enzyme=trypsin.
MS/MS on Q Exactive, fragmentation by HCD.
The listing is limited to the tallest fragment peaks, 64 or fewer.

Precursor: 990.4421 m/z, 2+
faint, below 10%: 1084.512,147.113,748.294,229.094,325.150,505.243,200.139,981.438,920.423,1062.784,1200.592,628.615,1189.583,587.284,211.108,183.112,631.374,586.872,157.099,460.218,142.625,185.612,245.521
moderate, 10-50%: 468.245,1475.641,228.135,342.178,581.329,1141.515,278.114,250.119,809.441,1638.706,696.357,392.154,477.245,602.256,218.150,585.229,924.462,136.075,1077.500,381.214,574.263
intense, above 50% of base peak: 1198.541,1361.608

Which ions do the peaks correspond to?
147.11 is y1 +K, 218.15 is y2 +A, 381.21 is y3 +Y, 468.25 is y4 +S, 581.33 is y5 +I, 696.36 is y6 +D, 809.44 is y7 +L, 924.46 is y8 +D, 1141.52 is y10 +GC(+57.02), 1198.54 is y11 +G, 1361.61 is y12 +Y, 1475.64 is y13 +N, 1638.71 is y14 +Y, 228.14 is b2 +LN, 342.18 is b3 +N, 505.24 is b4 +Y, 211.11 is b2-NH3, 325.15 is b3-NH3, 602.26 is b5-NH3, 200.14 is a2, 477.25 is a4, 981.44 is precursor-H2O^2+, 229.09 is internal NN, 250.12 is internal NY-CO, 278.11 is internal NY, 392.15 is internal NNY, 136.08 is immonium Y

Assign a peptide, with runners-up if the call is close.
LNNYNYGGC(+57.02)DLDISYAK - confident, 99%

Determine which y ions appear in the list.
y1, y2, y3, y4, y5, y6, y7, y8, y10, y11, y12, y13 and y14.